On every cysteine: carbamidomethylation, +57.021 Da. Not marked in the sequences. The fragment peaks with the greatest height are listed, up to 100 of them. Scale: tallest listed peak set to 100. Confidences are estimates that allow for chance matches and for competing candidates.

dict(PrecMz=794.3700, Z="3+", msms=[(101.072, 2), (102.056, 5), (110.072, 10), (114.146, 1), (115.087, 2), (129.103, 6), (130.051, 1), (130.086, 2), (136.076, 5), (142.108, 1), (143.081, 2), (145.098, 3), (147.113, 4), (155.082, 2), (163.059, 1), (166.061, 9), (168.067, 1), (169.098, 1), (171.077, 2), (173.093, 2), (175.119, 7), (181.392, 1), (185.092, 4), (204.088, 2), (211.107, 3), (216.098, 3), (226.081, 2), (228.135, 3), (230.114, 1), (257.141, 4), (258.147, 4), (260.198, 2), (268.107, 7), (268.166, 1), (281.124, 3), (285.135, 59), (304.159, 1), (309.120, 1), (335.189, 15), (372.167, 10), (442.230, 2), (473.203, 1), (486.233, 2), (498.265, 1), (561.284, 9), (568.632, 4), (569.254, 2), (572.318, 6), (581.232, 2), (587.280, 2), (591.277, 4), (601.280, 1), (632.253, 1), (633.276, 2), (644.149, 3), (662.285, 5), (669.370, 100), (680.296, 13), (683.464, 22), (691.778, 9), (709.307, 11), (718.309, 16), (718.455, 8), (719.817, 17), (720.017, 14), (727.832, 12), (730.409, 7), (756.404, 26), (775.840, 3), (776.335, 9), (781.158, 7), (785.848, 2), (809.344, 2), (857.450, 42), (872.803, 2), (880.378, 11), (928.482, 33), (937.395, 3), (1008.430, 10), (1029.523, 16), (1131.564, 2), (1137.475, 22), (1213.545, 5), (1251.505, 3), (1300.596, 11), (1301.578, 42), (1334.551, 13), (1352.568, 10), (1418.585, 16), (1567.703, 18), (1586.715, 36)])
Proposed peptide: AAEGDHVAEGAENTTATSPGPGSVR
Reliability: high, 99%
Formula: C96H153N31O40
Calculated monoisotopic mass: 2380.0891 Da
Mass error: -0.4 ppm
Matched intensity: 48%
Bonds covered: 16 of 24
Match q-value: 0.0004
Source protein: Endonuclease/exonuclease/phosphatase, putative (Tb10.70.1510, Q38B53)
Location: 51-75
Measured neutral mass: 2380.088 Da
Interpreted peaks: immonium E 102.056 | immonium H 110.072 | a2 115.087 | b2 143.081 | int TA-28 145.098 | int PG 155.082 | int TA 173.093 | y1 175.119 | int SP 185.092 | int NT 216.098 | y5(2+) 258.147 | y7(2+) 335.189 | y5-17 498.265 | b12(2+) 569.254 | y6 572.318 | b6 581.232 | b7-18 662.285 | y7 669.370 | b7 680.296 | b15-18(2+) 718.309 | y8 756.404 | y9 857.450 | b9 880.378 | y10 928.482 | b10 937.395 | b11 1008.430 | y11 1029.523 | b12 1137.475 | b13 1251.505 | b14-18 1334.551 | b14 1352.568

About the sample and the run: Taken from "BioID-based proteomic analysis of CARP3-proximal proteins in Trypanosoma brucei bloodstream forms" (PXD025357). Biological source: Trypanosoma brucei. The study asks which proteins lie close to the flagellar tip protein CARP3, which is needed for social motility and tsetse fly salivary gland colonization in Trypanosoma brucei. BioID streptavidin enrichment; short SDS-PAGE single band, reduction, alkylation, in-gel trypsin digest; nanoLC C18 108 min gradient on Q Exactive, positive mode, top-12 data-dependent HCD. Sample details: material: cells; time: bloodstream form. Enzymatic digestion was performed using trypsin. Acquisition instrument: Q Exactive. Peaks come from MaxQuant's processed lists, in which most multiply charged fragments are given as 1+.